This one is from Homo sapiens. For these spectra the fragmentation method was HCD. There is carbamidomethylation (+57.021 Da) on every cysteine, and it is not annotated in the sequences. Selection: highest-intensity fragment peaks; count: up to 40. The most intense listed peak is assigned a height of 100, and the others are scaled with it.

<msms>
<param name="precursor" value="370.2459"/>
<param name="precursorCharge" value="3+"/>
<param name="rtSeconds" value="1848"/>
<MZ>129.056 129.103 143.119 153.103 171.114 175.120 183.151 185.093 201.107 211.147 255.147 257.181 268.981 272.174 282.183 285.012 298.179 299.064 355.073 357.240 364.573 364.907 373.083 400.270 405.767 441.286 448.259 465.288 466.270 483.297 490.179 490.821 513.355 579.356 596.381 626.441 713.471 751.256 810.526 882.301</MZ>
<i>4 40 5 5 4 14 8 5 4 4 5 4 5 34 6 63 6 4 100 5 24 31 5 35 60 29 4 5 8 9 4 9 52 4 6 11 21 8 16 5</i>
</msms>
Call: KVAPSILKPR [99%]
Mods: none | Theoretical neutral mass: 1107.7128 Da | Error: +2.8 ppm | Bonds covered: 9 of 9 | Neutral mass: 1107.716 Da | Stretches of unproven order: none
Peak assignments: 143.119 -> internal VA-CO | 171.114 -> internal VA | 175.120 -> y1 | 185.093 -> internal PS | 211.147 -> b2-NH3 | 255.147 -> y2-NH3 | 257.181 -> y4++ | 272.174 -> y2 | 282.183 -> b3-NH3 | 298.179 -> internal PSI | 357.240 -> y6++ | 364.573 -> p-NH3+++ | 364.907 -> p-NH3+++ iso1 | 400.270 -> y3 | 405.767 -> y7++ | 441.286 -> y8++ | 465.288 -> b5-H2O | 466.270 -> b5-NH3 | 483.297 -> b5 | 490.821 -> y9++ | 513.355 -> y4 | 579.356 -> b6-NH3 | 596.381 -> b6 | 626.441 -> y5 | 713.471 -> y6 | 810.526 -> y7